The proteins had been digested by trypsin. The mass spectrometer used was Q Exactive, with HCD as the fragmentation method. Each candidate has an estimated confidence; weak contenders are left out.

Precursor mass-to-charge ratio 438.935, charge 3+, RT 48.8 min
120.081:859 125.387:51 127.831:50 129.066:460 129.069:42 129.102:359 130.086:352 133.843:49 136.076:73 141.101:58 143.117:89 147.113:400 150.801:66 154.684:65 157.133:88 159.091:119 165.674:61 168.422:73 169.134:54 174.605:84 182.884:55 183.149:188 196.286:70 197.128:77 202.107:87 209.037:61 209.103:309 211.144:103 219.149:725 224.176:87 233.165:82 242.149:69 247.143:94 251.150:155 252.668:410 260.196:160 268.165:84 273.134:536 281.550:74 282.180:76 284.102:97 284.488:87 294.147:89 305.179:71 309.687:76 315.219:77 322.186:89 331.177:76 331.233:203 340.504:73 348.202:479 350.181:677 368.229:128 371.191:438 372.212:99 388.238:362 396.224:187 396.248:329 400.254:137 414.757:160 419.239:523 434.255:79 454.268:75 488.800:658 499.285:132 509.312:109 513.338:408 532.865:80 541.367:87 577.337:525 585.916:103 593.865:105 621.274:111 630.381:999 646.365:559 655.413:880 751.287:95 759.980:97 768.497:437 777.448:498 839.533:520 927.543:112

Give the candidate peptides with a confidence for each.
{"GAPLHALGGPLAIK": "confident"}

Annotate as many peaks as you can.
655.413 = y7, 488.800 = y10++, 419.239 = internal APLH, 839.533 = y9, 348.202 = internal PLH, 129.066 = b2, 768.497 = y8, 147.113 = y1, 129.102 = y1-H2O, 130.086 = y1-NH3, 396.248 = y12+++, 331.233 = y3, 260.196 = y2, 593.865 = y12++, 322.186 = internal LHA, 541.367 = y5, 268.165 = internal GPL, 282.180 = internal APL, 242.149 = internal ALG